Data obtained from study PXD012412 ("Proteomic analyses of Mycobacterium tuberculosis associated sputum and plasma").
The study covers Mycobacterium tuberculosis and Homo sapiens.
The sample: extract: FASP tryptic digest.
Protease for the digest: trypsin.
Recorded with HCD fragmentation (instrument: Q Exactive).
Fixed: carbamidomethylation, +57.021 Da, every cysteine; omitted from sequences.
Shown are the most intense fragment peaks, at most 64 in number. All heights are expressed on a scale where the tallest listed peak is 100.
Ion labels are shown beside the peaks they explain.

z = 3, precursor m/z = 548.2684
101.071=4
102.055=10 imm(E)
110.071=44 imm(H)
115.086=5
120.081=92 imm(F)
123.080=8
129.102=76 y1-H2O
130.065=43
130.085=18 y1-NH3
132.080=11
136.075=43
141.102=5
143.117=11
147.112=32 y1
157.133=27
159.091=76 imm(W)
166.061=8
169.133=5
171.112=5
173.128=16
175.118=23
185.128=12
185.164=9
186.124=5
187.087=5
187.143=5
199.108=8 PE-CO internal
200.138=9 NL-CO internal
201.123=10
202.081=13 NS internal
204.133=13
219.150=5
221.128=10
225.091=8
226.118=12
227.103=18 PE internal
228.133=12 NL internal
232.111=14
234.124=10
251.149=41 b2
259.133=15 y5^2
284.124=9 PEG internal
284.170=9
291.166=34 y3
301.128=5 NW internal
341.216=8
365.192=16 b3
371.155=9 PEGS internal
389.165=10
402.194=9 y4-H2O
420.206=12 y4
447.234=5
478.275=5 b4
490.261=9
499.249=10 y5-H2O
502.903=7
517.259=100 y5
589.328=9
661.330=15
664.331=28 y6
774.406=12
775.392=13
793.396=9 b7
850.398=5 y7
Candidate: LHNLNSNWFPEGSK
ID confidence: 0.98
Other possibilities: -
Modifications: none; Theoretical neutral mass: 1641.7900 Da; Precursor mass error: -4.0 ppm; Explained intensity: 62%; Bond coverage: 9 of 13; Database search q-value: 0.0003; Observed mass: 1641.783 Da; Stretches of unproven order: L1-H2, N5-N7, G12-S13